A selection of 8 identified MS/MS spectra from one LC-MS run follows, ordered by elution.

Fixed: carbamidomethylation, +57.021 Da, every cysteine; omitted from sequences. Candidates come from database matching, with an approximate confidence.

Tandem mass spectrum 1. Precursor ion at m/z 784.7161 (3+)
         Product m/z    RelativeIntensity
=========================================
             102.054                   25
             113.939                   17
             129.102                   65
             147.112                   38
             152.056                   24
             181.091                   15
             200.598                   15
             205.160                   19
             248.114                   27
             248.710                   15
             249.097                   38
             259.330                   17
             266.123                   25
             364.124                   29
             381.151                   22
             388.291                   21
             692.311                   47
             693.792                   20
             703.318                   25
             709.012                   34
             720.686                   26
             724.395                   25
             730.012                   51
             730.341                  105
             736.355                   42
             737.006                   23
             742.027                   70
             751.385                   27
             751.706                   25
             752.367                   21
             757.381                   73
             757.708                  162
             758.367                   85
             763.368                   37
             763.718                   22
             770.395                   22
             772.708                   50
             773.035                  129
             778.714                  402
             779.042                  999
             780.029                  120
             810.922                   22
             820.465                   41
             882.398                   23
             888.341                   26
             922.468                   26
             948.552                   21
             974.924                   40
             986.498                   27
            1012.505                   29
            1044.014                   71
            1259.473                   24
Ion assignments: 147.112 = y(1), 388.291 = y(3), 820.465 = y(7), 948.552 = y(8), 724.395 = y(12)++, 922.468 = y(16)++, 986.498 = y(17)++, 1044.014 = y(18)++, 742.027 = y(19)+++, 266.123 = b(2), 381.151 = b(3), 129.102 = y(1)-H2O, 248.114 = b(2)-H2O, 249.097 = b(2)-NH3, 364.124 = b(3)-NH3, 1259.473 = b(11)-NH3, 693.792 = b(12)-H2O++, 778.714 = parent-H2O+++, 779.042 = parent-NH3+++, 102.054 = immonium E
Possible identities:
* QHDQSHGDQNEKKGIM[Oxidation]DKIK (good)
Mods: oxidation on M16; Formula: C96H158N32O35S; Precursor mass error: -1.0 ppm; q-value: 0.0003; Observed mass: 2351.126 Da

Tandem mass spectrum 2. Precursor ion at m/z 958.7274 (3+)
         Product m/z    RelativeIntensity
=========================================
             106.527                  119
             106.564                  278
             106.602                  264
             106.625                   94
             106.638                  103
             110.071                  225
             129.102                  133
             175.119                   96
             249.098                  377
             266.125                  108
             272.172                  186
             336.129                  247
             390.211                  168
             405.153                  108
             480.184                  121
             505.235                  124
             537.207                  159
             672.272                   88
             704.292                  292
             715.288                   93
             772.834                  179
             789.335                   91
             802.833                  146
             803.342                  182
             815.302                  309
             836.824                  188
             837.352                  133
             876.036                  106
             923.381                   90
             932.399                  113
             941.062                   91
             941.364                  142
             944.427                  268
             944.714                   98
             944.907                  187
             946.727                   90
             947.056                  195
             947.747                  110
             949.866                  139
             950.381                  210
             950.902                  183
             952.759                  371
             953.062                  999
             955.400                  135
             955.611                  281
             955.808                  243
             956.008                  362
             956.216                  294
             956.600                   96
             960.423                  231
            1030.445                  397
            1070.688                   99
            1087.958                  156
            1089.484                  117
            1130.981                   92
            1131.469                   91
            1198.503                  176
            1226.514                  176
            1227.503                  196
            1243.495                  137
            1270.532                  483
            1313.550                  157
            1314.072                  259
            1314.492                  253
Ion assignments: 175.119 = y(1), 390.211 = y(3), 505.235 = y(4), 1270.532 = y(12), 704.292 = y(13)++, 772.834 = y(14)++, 944.427 = y(17)++, 1030.445 = y(19)++, 1087.958 = y(20)++, 1226.514 = y(23)++, 1313.550 = y(25)++, 876.036 = y(25)+++, 249.098 = b(2), 336.129 = b(3), 480.184 = b(5), 537.207 = b(6), 815.302 = b(8), 802.833 = b(15)++, 932.399 = b(18)++, 405.153 = b(4)-H2O, 923.381 = b(18)-H2O++, 953.062 = parent-NH3+++, 110.071 = immonium H, 803.342 = b(15)++ isotope
Possible identities:
* [Gln->pyro-Glu]-QHSSGGYDGDTNKHHGTTGGYNDDTNR (firm)
Mods: cyclisation to pyroglutamate on the N-terminus; Formula: C115H164N40O48; Precursor mass error: -0.6 ppm; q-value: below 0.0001; Observed mass: 2873.160 Da

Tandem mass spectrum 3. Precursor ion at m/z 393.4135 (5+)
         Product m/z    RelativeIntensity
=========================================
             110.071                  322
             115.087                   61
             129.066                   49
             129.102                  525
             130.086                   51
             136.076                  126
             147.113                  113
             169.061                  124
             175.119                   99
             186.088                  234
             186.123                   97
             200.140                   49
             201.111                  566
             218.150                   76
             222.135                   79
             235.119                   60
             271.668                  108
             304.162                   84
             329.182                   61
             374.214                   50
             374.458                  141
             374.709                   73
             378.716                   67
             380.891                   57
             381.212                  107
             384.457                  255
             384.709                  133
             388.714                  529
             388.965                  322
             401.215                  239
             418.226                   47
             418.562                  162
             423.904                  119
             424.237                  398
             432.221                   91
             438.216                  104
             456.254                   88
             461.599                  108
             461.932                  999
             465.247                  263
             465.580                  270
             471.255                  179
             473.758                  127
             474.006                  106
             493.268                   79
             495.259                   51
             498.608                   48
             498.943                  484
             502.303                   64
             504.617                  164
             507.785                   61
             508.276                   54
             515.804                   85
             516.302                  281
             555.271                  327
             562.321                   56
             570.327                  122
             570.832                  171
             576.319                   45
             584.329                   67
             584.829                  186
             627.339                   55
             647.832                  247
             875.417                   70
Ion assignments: 147.113 = y(1), 218.150 = y(2), 381.212 = y(3), 875.417 = y(7), 438.216 = y(7)++, 555.271 = y(9)++, 647.832 = y(11)++, 432.221 = y(11)+++, 465.247 = y(12)+++, 471.255 = b(5), 570.327 = b(6), 495.259 = b(14)+++, 129.102 = y(1)-H2O, 130.086 = y(1)-NH3, 200.140 = y(2)-H2O, 115.087 = a(2), 329.182 = int(AKE), 110.071 = immonium H, 136.076 = immonium Y, 465.580 = y(12)+++ isotope
Possible identities:
* AAKEAVVGKPHHEEVYAK (firm)
Mods: none; Formula: C88H139N25O26; Precursor mass error: -0.6 ppm; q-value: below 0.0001; Observed mass: 1962.031 Da

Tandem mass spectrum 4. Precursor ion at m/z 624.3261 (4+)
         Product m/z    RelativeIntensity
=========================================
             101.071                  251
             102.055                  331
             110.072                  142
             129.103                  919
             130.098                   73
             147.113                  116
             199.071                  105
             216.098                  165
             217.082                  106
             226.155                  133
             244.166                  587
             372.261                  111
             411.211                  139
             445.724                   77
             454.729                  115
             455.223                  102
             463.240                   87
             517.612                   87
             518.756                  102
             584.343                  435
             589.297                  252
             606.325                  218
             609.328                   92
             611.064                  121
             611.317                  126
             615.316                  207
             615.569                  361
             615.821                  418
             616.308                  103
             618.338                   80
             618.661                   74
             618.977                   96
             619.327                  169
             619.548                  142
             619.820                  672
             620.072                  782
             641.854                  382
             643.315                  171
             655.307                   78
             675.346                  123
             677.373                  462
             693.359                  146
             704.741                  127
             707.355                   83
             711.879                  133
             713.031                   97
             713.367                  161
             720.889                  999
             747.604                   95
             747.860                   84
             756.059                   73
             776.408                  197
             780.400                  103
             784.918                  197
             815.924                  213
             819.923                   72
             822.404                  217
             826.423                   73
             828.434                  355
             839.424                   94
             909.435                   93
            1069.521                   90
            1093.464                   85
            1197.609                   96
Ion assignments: 147.113 = y(1), 244.166 = y(2), 372.261 = y(3), 584.343 = y(11)++, 641.854 = y(12)++, 677.373 = y(13)++, 720.889 = y(14)++, 784.918 = y(15)++, 828.434 = y(16)++, 713.031 = y(21)+++, 839.424 = b(8), 129.103 = y(1)-H2O, 226.155 = y(2)-H2O, 711.879 = y(14)-H2O++, 776.408 = y(15)-NH3++, 819.923 = y(16)-NH3++, 606.325 = b(6)-NH3, 693.359 = b(7)-NH3, 822.404 = b(8)-NH3, 411.211 = b(8)-H2O++, 909.435 = b(9)-NH3, 454.729 = b(9)-H2O++, 455.223 = b(9)-NH3++, 518.756 = b(10)-H2O++, 655.307 = b(13)-H2O++, 101.071 = a(1), 619.820 = parent-H2O++++, 620.072 = parent-NH3++++, 199.071 = int(SE-H2O), 216.098 = int(SQ), 217.082 = int(SE), 102.055 = immonium E, 713.367 = y(21)+++ isotope
Possible identities:
* QTKPPASESQSADGPVDKDAIKPK (good)
Mods: none; Formula: C106H176N30O39; Precursor mass error: +1.7 ppm; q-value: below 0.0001; Observed mass: 2493.275 Da

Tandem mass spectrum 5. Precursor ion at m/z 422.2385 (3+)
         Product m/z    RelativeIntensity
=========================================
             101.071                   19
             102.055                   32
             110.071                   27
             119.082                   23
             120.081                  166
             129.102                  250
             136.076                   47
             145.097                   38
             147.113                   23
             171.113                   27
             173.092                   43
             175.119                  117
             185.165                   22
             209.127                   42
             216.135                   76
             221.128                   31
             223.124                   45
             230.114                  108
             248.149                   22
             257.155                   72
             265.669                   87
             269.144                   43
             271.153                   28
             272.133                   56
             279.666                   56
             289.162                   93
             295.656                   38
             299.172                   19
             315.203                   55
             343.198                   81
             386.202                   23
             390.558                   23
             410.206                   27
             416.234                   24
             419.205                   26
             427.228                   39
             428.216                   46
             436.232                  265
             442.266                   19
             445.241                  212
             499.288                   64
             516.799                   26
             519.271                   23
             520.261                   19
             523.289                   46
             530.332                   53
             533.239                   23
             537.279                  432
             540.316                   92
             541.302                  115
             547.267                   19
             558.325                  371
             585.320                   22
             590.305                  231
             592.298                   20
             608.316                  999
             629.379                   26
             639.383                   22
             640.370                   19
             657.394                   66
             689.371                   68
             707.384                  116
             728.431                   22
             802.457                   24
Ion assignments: 175.119 = y(1), 289.162 = y(2), 436.232 = y(3), 537.279 = y(4), 269.144 = y(4)++, 608.316 = y(5), 707.384 = y(6), 216.135 = b(2), 445.241 = b(4), 223.124 = b(4)++, 558.325 = b(5), 279.666 = b(5)++, 657.394 = b(6), 728.431 = b(7), 272.133 = y(2)-NH3, 419.205 = y(3)-NH3, 519.271 = y(4)-H2O, 590.305 = y(5)-H2O, 295.656 = y(5)-H2O++, 689.371 = y(6)-H2O, 802.457 = y(7)-H2O, 299.172 = b(3)-H2O, 427.228 = b(4)-H2O, 428.216 = b(4)-NH3, 540.316 = b(5)-H2O, 541.302 = b(5)-NH3, 271.153 = b(5)-NH3++, 639.383 = b(6)-H2O, 640.370 = b(6)-NH3, 530.332 = a(5), 416.234 = parent-H2O+++, 145.097 = int(AT-CO), 171.113 = int(VA), 173.092 = int(AT), 230.114 = int(TQ), 343.198 = int(TQL), 442.266 = int(TQLV), 101.071 = immonium Q, 120.081 = immonium F
Possible identities:
* SKTQLVATFNR (firm)
Mods: none; Formula: C55H93N17O17; Precursor mass error: +0.1 ppm; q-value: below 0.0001; Observed mass: 1263.694 Da

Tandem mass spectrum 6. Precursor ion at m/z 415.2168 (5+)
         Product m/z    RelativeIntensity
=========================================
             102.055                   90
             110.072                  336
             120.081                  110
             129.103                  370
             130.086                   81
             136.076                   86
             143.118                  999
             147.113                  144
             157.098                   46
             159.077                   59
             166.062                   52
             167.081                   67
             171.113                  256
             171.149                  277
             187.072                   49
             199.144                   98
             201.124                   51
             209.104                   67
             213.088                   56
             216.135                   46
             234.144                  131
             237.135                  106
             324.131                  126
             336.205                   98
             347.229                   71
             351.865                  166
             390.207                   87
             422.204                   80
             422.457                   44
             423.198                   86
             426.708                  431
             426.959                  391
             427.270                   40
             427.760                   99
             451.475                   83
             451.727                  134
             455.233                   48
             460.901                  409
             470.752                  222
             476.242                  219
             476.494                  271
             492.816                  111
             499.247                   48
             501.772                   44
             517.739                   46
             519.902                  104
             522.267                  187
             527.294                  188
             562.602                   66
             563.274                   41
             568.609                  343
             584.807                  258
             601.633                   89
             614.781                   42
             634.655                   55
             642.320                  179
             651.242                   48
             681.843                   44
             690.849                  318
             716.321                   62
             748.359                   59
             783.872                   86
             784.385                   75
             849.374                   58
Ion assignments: 147.113 = y(1), 234.144 = y(2), 347.229 = y(3), 470.752 = y(9)++, 527.294 = y(10)++, 351.865 = y(10)+++, 584.807 = y(11)++, 390.207 = y(11)+++, 642.320 = y(12)++, 690.849 = y(13)++, 460.901 = y(13)+++, 748.359 = y(14)++, 499.247 = y(14)+++, 568.609 = y(16)+++, 601.633 = y(17)+++, 634.655 = y(18)+++, 171.113 = b(2), 129.103 = y(1)-H2O, 130.086 = y(1)-NH3, 216.135 = y(2)-H2O, 681.843 = y(13)-H2O++, 143.118 = a(2), 159.077 = int(AD-CO), 171.149 = int(VV-CO), 187.072 = int(AD), 199.144 = int(VV), 201.124 = int(LS), 209.104 = int(HA), 213.088 = int(DP), 237.135 = int(VH), 324.131 = int(HAD), 336.205 = int(VVH), 423.198 = int(VHAD), 102.055 = immonium E, 110.072 = immonium H
Possible identities:
* AVVVHADPDDLGRGGHELSK (firm)
Mods: none; Formula: C88H142N28O30; Precursor mass error: +1.4 ppm; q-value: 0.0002; Observed mass: 2071.048 Da

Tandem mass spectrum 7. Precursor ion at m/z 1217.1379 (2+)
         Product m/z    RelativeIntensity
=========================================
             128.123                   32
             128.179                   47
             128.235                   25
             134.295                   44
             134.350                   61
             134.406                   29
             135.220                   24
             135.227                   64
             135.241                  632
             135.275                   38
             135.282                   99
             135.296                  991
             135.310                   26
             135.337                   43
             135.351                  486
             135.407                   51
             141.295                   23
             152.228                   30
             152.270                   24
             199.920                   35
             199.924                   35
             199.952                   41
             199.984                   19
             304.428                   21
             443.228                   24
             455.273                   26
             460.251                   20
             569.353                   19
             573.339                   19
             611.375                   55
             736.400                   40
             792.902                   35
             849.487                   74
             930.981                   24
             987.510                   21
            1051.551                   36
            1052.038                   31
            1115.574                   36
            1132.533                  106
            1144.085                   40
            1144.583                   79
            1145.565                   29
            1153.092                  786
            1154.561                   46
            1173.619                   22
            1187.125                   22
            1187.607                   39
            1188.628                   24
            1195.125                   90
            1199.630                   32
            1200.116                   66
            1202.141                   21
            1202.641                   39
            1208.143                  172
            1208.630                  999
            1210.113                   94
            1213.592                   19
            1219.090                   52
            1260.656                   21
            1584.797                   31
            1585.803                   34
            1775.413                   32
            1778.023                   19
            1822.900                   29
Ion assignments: 460.251 = y(4), 573.339 = y(5), 736.400 = y(6), 849.487 = y(7), 1260.656 = y(11), 1822.900 = y(16), 455.273 = b(4), 611.375 = b(5), 1173.619 = b(10), 1584.797 = b(14), 792.902 = b(14)++, 930.981 = b(16)++, 987.510 = b(17)++, 1051.551 = b(18)++, 1115.574 = b(19)++, 1144.085 = b(20)++, 443.228 = y(4)-NH3, 1213.592 = b(11)-NH3, 1208.143 = parent-H2O++, 1208.630 = parent-NH3++, 1144.583 = b(20)++ isotope, 1585.803 = b(14) isotope
Possible identities:
* NALRRPSYTNGPQEIYIQQGK (firm)
Mods: none; Formula: C106H169N33O33; Precursor mass error: +2.1 ppm; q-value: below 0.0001; Observed mass: 2432.261 Da

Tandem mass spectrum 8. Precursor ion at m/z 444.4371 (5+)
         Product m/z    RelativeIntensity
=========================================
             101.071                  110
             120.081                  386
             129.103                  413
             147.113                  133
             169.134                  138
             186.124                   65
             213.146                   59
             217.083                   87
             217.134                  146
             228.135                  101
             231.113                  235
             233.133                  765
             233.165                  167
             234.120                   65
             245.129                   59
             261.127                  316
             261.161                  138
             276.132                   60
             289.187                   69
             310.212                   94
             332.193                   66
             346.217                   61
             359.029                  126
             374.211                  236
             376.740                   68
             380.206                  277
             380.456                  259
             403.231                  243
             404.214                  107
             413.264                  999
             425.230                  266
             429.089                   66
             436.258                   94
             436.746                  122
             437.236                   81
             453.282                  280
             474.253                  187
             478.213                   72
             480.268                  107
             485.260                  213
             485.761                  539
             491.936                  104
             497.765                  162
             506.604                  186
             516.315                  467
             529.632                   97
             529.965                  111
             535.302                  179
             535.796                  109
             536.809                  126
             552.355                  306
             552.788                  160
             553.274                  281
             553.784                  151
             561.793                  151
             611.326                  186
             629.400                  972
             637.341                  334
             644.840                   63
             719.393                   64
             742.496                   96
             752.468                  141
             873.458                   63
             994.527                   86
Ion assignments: 147.113 = y(1), 289.187 = y(3), 404.214 = y(4), 644.840 = y(13)++, 491.936 = y(15)+++, 529.632 = y(16)+++, 129.103 = y(1)-H2O, 529.965 = y(16)+++ isotope
Possible identities:
* EGKDTTLGKLGELKDSAADAAK (good)
Mods: none; Formula: C93H160N26O36; Precursor mass error: +0.1 ppm; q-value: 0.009; Observed mass: 2217.149 Da

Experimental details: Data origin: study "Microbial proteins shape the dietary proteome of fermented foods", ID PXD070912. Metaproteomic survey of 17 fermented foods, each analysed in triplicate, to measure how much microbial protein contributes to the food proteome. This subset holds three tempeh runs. Conditions of this sample: material: tempeh; extract: SDS lysate, S-Trap tryptic peptides. Protease used: trypsin. Peptides were fragmented with HCD and the spectra were recorded on Orbitrap Exploris 480.